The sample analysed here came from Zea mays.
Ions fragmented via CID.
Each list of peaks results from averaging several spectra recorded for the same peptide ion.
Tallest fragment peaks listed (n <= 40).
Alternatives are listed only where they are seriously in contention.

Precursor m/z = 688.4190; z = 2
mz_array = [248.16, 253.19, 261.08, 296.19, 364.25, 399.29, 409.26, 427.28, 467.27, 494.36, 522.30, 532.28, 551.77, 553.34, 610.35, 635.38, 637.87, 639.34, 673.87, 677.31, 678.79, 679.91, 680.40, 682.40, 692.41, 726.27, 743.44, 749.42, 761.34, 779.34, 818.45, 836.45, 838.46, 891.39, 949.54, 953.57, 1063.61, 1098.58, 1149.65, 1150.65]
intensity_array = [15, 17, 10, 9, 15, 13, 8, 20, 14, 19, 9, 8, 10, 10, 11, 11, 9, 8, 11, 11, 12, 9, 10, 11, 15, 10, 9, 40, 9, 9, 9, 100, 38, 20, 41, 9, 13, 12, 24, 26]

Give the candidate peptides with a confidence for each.
  LLSLLSGGLLFSR | 99%

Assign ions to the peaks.
296.19 (b3-H2O), 399.29 (a4), 427.28 (b4), 522.30 (y4), 635.38 (y5), 679.91 (prec-NH3²⁺), 680.40 (prec-NH3²⁺+i), 692.41 (y6), 749.42 (y7), 818.45 (y8-H2O), 836.45 (y8), 949.54 (y9), 1149.65 (y11), 1150.65 (y11+i)

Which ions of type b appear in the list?
b4.

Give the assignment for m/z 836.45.
The m/z 836.45 peak is y8, meaning the last 8 residues (SGGLLFSR), charge 1+.

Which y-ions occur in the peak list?
y4, y5, y6, y7, y8, y9 and y11.